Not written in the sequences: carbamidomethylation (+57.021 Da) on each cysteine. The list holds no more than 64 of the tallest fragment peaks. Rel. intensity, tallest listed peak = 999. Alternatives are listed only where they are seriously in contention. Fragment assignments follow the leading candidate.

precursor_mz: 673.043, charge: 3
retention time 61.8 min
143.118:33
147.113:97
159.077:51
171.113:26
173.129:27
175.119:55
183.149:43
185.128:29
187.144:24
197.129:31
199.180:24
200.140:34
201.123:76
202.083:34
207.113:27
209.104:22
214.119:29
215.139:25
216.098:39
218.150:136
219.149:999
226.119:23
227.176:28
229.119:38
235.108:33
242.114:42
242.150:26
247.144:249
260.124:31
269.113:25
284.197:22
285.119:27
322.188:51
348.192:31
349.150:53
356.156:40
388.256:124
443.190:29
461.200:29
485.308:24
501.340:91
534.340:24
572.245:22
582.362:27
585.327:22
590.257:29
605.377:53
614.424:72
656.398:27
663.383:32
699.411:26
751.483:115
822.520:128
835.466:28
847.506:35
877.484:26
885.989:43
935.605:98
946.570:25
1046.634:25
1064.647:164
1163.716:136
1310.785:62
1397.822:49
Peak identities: a2 219.149, b2 247.144, y10 1064.647, y2 218.150, y11 1163.716, y8 822.520, y4 388.256, y7 751.483, y9 935.605, y1 147.113, y5 501.340, y2-NH3 201.123, y6 614.424, y12 1310.785, int. NSF 349.150, int. LAH 322.188, int. TG 159.077, y13 1397.822, y17^2 885.989, int. TGT-H2O 242.114, int. TN 216.098, int. VE 229.119, y2-H2O 200.140, int. NS 202.083, int. SF 235.108, int. LG-CO 143.118, int. TGT 260.124, b3 348.192, int. LA 185.128, int. LL 227.176, y16^2 835.466, int. SF-CO 207.113, y11^2 582.362, int. LG 171.113, y13^2 699.411, int. GIA 242.150, y17-NH3^2 877.484, y10-H2O 1046.634, int. LL-CO 199.180, int. LLG 284.197, int. AH 209.104
Hits:
* FVTGTNSFVELAHLLGIAK (99%)
Explained intensity: 83%; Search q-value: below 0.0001; Residues whose order the peaks leave open: F1-V2, G4-N6, G16-I17

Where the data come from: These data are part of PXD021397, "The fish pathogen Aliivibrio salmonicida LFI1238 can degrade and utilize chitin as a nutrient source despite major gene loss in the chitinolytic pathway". Sample origin: Aliivibrio salmonicida LFI1238. Recorded for this sample: strain: LFI1238; medium: minimal medium with 1% beta-chitin as sole carbon source; time: mid-exponential phase. The peptides result from digestion with trypsin. Fragment spectra were generated by HCD and measured on Q Exactive.